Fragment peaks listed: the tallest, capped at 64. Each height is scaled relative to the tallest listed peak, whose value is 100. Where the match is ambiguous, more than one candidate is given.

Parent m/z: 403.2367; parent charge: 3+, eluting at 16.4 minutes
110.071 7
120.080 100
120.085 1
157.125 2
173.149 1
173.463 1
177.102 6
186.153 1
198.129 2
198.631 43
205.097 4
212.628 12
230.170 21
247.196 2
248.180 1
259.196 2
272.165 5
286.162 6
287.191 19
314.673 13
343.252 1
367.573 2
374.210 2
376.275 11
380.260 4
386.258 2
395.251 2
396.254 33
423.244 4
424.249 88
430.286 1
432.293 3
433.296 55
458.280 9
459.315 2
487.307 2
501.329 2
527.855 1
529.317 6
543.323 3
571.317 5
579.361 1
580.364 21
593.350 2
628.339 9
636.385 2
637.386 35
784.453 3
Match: (+229.16)-GHFGFGK(+229.16)
How sure: 99%
Mods: a TMT 6/10/11-plex tag on the N-terminus and a TMT 6/10/11-plex tag on K7
Chemical formula: C52[13C]8H88N12[15N]2O12
Calculated monoisotopic mass: 1206.6915 Da
Precursor mass error: -2.7 ppm
Share of listed intensity explained: 81%
Bond coverage: 6 of 6
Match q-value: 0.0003
Protein: Uncharacterized protein (CTHT_0056670, G0SCB9)
Protein positions: 159-165
Taxon: Chaetomium thermophilum
Neutral mass: 1206.688 Da
Order not shown by the fragments: none
Explained peaks: 110.071 Imm-H, 120.080 Imm-F, 177.102 FG-CO internal, 205.097 FG internal, 212.628 b2^2, 230.170 intact tag, 259.196 a1, 286.162 b3^2, 287.191 b1, 314.673 b4^2, 376.275 y1, 396.254 a2, 424.249 b2, 433.296 y2, 543.323 a3, 571.317 b3, 580.364 y3, 628.339 b4, 637.386 y4, 784.453 y5

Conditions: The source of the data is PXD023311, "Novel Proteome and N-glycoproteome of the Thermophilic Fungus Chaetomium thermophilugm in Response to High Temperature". The sample derives from Thermochaetoides thermophila. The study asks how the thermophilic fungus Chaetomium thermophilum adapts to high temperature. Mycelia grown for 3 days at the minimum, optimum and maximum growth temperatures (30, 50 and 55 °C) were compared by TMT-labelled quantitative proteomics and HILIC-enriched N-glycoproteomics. Recorded for this sample: strain: CGMCC 3.17990; material: mycelium; medium: CCM medium; time: 3 days growth; temperature: 30, 50 and 55 °C mixed in one TMT set; fraction: 7. Cleavage enzyme: trypsin. The instrument was Q Exactive Plus, and the fragmentation method was HCD.